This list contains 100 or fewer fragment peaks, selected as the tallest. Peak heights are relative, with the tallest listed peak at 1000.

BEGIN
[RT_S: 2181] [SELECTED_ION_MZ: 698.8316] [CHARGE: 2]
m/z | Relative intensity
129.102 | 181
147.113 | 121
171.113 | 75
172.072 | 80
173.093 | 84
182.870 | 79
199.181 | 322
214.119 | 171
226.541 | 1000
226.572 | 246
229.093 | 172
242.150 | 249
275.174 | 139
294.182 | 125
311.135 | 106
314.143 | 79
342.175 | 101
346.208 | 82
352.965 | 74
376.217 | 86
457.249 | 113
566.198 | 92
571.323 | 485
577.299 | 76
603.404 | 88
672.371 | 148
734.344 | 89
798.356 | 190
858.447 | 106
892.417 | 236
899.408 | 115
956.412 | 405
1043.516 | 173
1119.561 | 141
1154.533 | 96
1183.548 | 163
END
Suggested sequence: VNGGLGTSM[Oxidation]GMTGAK
Confidence: 65%
Runners-up: VNGGLGTSMGM[Oxidation]TGAK [30%]
Neutral mass: 1395.649 Da
Fragment ions (top candidate): {"147.113": "y1", "275.174": "y3", "376.217": "y4", "798.356": "y8", "899.408": "y9", "956.412": "y10", "1183.548": "y13", "214.119": "b2", "129.102": "y1-18", "892.417": "y10-64", "311.135": "b4-17", "229.093": "internal NGG"}
Apparently also in the isolation window: IIQGQWTPQAQK (2+, m/z 699.38): y3 346.208, y5 571.323, y6 672.371, y7 858.447

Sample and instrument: Species sampled: Fomitopsis pinicola. Proteolysis was carried out with trypsin. The spectra were recorded on Orbitrap Exploris 480.